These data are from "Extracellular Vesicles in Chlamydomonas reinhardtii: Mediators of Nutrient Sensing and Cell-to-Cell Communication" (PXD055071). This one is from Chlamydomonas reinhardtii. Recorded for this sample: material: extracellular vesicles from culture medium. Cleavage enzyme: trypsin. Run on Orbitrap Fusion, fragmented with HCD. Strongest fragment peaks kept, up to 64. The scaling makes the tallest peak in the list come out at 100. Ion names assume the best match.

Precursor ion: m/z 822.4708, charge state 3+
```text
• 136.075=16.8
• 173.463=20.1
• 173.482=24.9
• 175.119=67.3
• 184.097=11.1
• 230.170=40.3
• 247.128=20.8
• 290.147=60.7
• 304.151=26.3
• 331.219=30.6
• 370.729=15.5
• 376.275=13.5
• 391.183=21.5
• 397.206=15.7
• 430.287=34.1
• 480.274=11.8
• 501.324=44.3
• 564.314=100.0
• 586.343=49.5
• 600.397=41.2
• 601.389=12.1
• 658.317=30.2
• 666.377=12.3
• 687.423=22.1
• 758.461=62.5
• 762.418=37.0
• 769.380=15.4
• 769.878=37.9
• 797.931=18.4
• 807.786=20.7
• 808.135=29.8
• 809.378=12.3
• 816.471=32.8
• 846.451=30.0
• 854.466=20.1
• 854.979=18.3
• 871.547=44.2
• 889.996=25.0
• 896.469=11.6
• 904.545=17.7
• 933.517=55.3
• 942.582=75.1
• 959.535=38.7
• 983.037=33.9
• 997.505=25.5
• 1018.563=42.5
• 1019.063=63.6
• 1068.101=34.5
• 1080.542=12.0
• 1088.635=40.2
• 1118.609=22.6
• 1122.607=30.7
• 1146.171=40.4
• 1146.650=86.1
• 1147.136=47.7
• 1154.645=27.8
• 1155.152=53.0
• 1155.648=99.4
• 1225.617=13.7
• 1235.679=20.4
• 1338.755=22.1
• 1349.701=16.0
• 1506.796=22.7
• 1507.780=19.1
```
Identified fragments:
mz,ion
175.119,y1 +R
290.147,y2 +D
658.317,y6
564.314,y10^2
762.418,y14^2
797.931,y15^2 +A
854.466,y16^2 +L
889.996,y17^2 +A
933.517,y18^2 +S
983.037,y19^2 +V
1018.563,y20^2 +A
1068.101,y21^2 +V
331.219,b1 +[TMT6plex]-T
430.287,b2 +V
501.324,b3 +A
600.397,b4 +V
687.423,b5 +S
758.461,b6 +A
871.547,b7 +L
942.582,b8 +A
904.545,b16^2
1088.635,b20^2
896.469,y8-NH3
997.505,y9-NH3
1225.617,y11-NH3
1506.796,y14-NH3
816.471,prec-H2O^3
397.206,int PALD
230.170,whole tag
1019.063,y20^2 M+1
Peptide call: [TMT6plex]-TVAVSALAPALDLTVRPAAEDR
Est. probability: 0.99
Molecular formula: C105[13C]4H186N29[15N]O34 | Calculated monoisotopic mass: 2464.3852 Da | Precursor error: +2.2 ppm | Intensity explained: 55% | Bonds covered: 12 of 21 | Protein match: AAA+ ATPase domain-containing protein (CHLRE_17g747247v5, A0A2K3CS49) | Position in protein: 922-943 | Residues the ladder does not order: P9-D12, L13-R16, P17-E20